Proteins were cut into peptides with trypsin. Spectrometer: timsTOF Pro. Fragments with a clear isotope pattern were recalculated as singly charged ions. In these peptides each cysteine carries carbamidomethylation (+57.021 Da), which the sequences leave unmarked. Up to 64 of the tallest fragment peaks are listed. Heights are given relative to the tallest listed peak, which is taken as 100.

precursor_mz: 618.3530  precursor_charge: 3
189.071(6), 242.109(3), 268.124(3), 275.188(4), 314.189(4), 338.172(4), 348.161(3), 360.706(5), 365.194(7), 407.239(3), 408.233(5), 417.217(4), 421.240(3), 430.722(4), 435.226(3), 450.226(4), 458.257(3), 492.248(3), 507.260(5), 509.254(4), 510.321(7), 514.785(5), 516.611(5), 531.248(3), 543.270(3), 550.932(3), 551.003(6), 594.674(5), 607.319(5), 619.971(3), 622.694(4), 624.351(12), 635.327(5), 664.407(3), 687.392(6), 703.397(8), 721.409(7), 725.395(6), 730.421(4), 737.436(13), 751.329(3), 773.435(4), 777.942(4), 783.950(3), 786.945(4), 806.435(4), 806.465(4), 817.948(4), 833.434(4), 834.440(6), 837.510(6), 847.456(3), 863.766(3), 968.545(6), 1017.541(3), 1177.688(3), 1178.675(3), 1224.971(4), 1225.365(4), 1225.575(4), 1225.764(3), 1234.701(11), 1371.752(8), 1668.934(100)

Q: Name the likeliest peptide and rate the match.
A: AIPSLHGPLMVLNHVVR
Chance of being right: 99%

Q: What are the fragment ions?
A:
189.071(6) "unknown", 242.109(3) "unknown", 268.124(3) "unknown", 275.188(4) "unknown", 314.189(4) "unknown", 338.172(4) "unknown", 348.161(3) "unknown", 360.706(5) "y6-NH3++", 365.194(7) "unknown", 407.239(3) "unknown", 408.233(5) "unknown", 417.217(4) "unknown", 421.240(3) "unknown", 430.722(4) "unknown", 435.226(3) "unknown", 450.226(4) "unknown", 458.257(3) "unknown", 492.248(3) "unknown", 507.260(5) "unknown", 509.254(4) "unknown", 510.321(7) "y4", 514.785(5) "unknown", 516.611(5) "unknown", 531.248(3) "unknown", 543.270(3) "unknown", 550.932(3) "unknown", 551.003(6) "unknown", 594.674(5) "y16+++", 607.319(5) "y5-NH3", 619.971(3) "unknown", 622.694(4) "unknown", 624.351(12) "y5", 635.327(5) "unknown", 664.407(3) "unknown", 687.392(6) "unknown", 703.397(8) "unknown", 721.409(7) "unknown", 725.395(6) "unknown", 730.421(4) "unknown", 737.436(13) "y6", 751.329(3) "unknown", 773.435(4) "b8", 777.942(4) "y14-NH3++", 783.950(3) "unknown", 786.945(4) "unknown", 806.435(4) "unknown", 806.465(4) "unknown", 817.948(4) "unknown", 833.434(4) "unknown", 834.440(6) "unknown", 837.510(6) "unknown", 847.456(3) "unknown", 863.766(3) "unknown", 968.545(6) "unknown", 1017.541(3) "b10", 1177.688(3) "y10", 1178.675(3) "unknown", 1224.971(4) "unknown", 1225.365(4) "unknown", 1225.575(4) "unknown", 1225.764(3) "unknown", 1234.701(11) "y11", 1371.752(8) "y12", 1668.934(100) "y15"